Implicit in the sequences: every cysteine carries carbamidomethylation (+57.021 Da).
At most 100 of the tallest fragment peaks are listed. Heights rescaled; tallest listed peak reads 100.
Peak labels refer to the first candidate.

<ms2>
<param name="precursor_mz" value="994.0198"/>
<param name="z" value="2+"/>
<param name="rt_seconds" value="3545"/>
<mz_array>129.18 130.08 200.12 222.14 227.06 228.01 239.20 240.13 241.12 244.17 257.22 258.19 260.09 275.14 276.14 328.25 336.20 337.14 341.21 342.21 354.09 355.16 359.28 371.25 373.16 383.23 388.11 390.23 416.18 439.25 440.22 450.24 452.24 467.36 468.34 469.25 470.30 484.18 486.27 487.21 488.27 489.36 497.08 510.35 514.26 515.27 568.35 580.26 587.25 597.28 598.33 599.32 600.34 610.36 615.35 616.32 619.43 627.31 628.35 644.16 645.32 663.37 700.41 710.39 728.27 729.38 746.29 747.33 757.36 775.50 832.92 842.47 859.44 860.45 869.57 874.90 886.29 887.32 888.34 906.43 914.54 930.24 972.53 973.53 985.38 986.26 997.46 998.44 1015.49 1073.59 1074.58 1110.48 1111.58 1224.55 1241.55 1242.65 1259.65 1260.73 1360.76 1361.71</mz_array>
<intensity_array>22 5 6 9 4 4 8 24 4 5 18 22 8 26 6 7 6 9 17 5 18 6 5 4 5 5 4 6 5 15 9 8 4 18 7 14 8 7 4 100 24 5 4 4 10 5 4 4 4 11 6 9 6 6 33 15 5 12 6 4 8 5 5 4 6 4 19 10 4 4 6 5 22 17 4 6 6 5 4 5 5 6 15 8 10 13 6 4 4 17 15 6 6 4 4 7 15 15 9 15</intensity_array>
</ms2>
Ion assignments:
275.14 y2 +QK
390.23 y3 +D
487.21 y4 +P
615.35 y5 +K
746.29 y6 +M
859.44 y7 +L
972.53 y8 +I
1073.59 y9 +T
1259.65 y10 +W
1360.76 y11 +T
240.13 b2 +(pyro)-QK
354.09 b3 +N
467.36 b4 +L
627.31 b5 +C
914.54 b7 +TW
1015.49 b8 +T
257.22 y2-H2O
258.19 y2-NH3
373.16 y3-NH3
469.25 y4-H2O
597.28 y5-H2O
842.47 y7-NH3
1242.65 y10-NH3
222.14 b2-H2O
336.20 b3-H2O
337.14 b3-NH3
450.24 b4-NH3
610.36 b5-NH3
710.39 b6-H2O
997.46 b8-H2O
1110.48 b9-H2O
1111.58 b9-NH3
1224.55 b10-NH3
439.25 a4
599.32 a5
700.41 a6
355.16 b3+i
468.34 b4+i
488.27 y4+i
616.32 y5+i
628.35 b5+i
747.33 y6+i
973.53 y8+i
1260.73 y10+i
Best hit: (pyro)-QKNLCTWTILMKPDQK (prob. 0.90)
Elemental formula: C88H143N23O25S2 | Precursor error: +9.2 ppm | Bond coverage: 13 of 15 | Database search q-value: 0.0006 | Measured neutral mass: 1986.025 Da

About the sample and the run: The sample was obtained from Sus scrofa domesticus. The study asks which proteins in seminal plasma extracellular vesicles relate to sperm motility in boars. Eight Duroc boars were split into high and low sperm motility groups (four each), and vesicle proteomes were compared by label-free LC-MS/MS alongside whole-transcriptome sequencing. Proteolysis: trypsin. The method of fragmentation was HCD. Fragments were measured at unit resolution, so match them within 0.5 m/z.